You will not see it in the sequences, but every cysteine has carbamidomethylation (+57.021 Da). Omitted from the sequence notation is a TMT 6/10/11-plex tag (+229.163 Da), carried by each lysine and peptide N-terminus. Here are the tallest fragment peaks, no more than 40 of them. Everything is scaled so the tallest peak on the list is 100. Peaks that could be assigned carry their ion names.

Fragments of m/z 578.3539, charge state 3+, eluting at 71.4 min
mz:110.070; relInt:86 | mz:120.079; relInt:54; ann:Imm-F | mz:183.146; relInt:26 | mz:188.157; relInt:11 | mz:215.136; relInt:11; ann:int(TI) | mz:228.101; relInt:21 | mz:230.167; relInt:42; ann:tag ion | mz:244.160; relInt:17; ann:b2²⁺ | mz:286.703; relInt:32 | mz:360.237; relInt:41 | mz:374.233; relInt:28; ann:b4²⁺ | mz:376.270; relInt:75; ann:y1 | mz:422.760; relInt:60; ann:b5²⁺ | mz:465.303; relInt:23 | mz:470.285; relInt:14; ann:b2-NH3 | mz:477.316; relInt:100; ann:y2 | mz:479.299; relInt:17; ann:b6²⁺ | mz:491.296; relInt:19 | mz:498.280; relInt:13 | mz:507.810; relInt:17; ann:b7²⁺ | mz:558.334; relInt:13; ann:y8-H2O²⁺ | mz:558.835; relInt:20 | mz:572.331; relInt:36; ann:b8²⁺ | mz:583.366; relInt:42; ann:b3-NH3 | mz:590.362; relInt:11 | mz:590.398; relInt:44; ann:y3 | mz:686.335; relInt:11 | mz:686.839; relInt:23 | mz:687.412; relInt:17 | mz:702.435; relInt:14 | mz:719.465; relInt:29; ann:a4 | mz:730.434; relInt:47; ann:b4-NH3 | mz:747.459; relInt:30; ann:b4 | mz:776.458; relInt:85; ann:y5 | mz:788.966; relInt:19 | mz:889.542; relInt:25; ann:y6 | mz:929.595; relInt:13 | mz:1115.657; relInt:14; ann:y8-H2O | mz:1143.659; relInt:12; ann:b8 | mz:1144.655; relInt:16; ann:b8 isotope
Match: RTIFPLGELTK 0.99
Formula: C75[13C]8H139N17[15N]2O20 | Monoisotopic mass: 1732.0653 Da | Precursor error: -14.6 ppm | Backbone bonds with an ion: 8 of 10 | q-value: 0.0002 | Neutral mass: 1732.040 Da | Residues the ladder does not order: R1-T2, I3-F4

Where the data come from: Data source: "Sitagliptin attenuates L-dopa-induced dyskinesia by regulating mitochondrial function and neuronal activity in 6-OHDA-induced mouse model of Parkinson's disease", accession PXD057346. This one is from Mus musculus. Proteolysis: trypsin. MS/MS on Orbitrap Exploris 240, fragmentation by HCD.